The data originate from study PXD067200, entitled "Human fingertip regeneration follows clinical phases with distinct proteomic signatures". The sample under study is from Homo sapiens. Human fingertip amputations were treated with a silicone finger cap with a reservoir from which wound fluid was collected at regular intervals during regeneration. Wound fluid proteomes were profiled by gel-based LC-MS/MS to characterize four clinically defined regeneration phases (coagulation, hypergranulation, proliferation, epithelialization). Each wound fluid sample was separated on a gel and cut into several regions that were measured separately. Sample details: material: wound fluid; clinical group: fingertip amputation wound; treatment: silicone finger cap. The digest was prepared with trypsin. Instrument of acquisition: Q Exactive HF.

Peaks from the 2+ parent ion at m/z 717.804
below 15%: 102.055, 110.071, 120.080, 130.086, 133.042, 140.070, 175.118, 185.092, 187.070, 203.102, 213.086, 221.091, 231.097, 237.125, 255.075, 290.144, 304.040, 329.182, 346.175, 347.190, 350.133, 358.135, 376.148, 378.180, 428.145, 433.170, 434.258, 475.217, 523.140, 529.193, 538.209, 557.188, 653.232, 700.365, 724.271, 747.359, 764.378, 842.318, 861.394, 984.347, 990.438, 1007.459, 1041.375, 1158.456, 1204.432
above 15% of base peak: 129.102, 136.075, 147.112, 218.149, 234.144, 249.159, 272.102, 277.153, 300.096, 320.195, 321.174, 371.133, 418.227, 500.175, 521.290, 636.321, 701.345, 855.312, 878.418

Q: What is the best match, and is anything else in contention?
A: YIC(triox)ENQDSISSK - 0.90

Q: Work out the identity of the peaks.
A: [(102.055, "immonium E"), (129.102, "y1-H2O"), (130.086, "y1-NH3"), (136.075, "immonium Y"), (147.112, "y1"), (234.144, "y2"), (249.159, "a2"), (277.153, "b2"), (321.174, "y3"), (358.135, "int(NQD)"), (428.145, "b3"), (434.258, "y4"), (521.290, "y5"), (523.140, "int(C(triox)ENQ)"), (529.193, "a4"), (557.188, "b4"), (636.321, "y6"), (764.378, "y7"), (861.394, "y8-NH3"), (878.418, "y8"), (990.438, "y9-NH3"), (1007.459, "y9"), (1158.456, "y10")]

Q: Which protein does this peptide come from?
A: Albumin (ALB, P02768), residues 287 to 298.

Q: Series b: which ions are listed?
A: b2, b3 and b4.

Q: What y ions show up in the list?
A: y1, y2, y3, y4, y5, y6, y7, y8, y9 and y10.

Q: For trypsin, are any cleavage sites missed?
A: Missed cleavages: none.